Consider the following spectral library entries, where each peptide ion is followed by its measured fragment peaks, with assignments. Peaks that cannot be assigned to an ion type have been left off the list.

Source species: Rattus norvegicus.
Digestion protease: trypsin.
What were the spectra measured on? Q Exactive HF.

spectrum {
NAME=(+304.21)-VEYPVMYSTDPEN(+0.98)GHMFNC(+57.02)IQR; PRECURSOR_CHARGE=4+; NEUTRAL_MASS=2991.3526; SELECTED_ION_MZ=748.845
mass I ion
110.0711 7 imm(H)
120.0807 5 imm(F)
136.0756 44 imm(Y)
169.1334 8 internal PV-CO
175.1187 7 y(1)+
197.1283 5 internal PV
199.1075 3 internal PE-CO
223.1075 3 internal YS-CO
227.1025 4 internal PE
251.1021 3 internal YS
267.1162 11 internal MY-CO
295.1108 3 internal MY
303.1774 3 y(2)+
305.2143 3 intact tag
342.1294 4 internal DPE
376.2878 3 a(1)+
404.2826 8 b(1)+
533.3253 35 b(2)+
536.2101 4 internal PEN(+0.98)GH
576.2921 4 y(4)+
668.3942 9 a(3)+
690.3353 10 y(5)+
696.3887 100 b(3)+
793.4416 13 b(4)+
837.4030 23 y(6)+
864.5153 6 a(5)+
892.5098 39 b(5)+
968.4438 22 y(7)+
1023.5505 11 b(6)+
1105.5033 14 y(8)+
1162.5238 26 y(9)+
1277.5514 35 y(10)+
1388.5856 5 y(11)-H2O+
1406.5942 10 y(11)+
1485.6321 15 y(12)-H2O+
1503.6462 78 y(12)+
1618.6736 6 y(13)+
1719.7188 4 y(14)+
1788.7386 3 y(15)-H2O+
1806.7524 7 y(15)+
1969.8174 4 y(16)+
}
Confidence: 99%